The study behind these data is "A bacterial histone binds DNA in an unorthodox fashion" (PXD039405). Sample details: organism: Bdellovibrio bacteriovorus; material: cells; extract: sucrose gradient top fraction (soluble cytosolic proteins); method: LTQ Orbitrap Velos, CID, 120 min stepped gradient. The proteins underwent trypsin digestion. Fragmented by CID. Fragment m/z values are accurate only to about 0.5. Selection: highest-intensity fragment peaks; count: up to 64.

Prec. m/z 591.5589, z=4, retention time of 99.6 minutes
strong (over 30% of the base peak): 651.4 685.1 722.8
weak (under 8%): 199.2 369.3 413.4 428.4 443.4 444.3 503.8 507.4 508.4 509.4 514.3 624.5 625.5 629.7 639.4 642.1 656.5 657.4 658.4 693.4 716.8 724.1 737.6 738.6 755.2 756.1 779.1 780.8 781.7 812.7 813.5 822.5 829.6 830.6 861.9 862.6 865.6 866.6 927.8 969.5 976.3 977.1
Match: VVITPMVDPEHPLSHYSVSQK
Estimated confidence: very likely, 90%
Other contenders: none in contention
Modified residues: none
Calculated monoisotopic mass: 2362.1991 Da
Error: +3.1 ppm
Organism: Bdellovibrio bacteriovorus
Observed mass: 2362.206 Da
Order taken from the database: P5-V7, P9-K21
Explained peaks: 755.2 [y13++], 503.8 [y13+++], 812.7 [y14++], 976.3 [y17++], 651.4 [y17+++], 685.1 [y18+++], 722.8 [y19+++]